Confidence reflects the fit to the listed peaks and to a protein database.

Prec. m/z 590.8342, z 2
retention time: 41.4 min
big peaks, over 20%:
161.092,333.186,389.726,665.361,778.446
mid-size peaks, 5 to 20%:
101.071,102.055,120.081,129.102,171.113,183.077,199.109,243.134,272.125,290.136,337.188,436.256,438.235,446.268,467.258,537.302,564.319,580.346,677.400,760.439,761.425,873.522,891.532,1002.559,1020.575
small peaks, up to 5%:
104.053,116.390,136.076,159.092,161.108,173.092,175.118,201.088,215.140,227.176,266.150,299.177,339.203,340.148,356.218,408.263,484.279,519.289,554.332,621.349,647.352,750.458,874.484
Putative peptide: TPPAAVQLLEAA (confident)
Modifications: none
Precursor error: +3.3 ppm
Explained intensity: 76%
Bond coverage: 7 of 11
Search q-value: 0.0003
Protein: Large ribosomal subunit protein uL11 (rplK, F0RA34)
Neutral mass: 1179.654 Da
Specificity: one end was not made by the enzyme
Residues the ladder does not order: T1-P2, P3-A5
Matched peaks: 101.071: Imm-Q | 102.055: Imm-E | 161.092: y2 | 171.113: a2 | 173.092: int EA-CO | 183.077: int EA-H2O | 199.109: b2 | 201.088: int EA | 215.140: int LE-CO | 227.176: int LL | 243.134: int LE | 266.150: int PPA | 272.125: y3-H2O | 290.136: y3 | 337.188: int PPAA | 339.203: int PAAV | 356.218: int LLE | 436.256: int PPAAV | 438.235: b5 | 484.279: int QLLE | 519.289: b6-H2O | 537.302: b6 | 580.346: int PAAVQL | 647.352: b7-H2O | 665.361: b7 | 760.439: b8-H2O | 761.425: b8-NH3 | 778.446: b8 | 873.522: b9-H2O | 891.532: b9 | 1002.559: b10-H2O | 1020.575: b10

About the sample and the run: Species in the dataset: Cellulophaga lytica and Pseudosulfitobacter pseudonitzschiae. The proteins had been digested by trypsin. Precursors were fragmented using HCD; instrument: Orbitrap Exploris 480.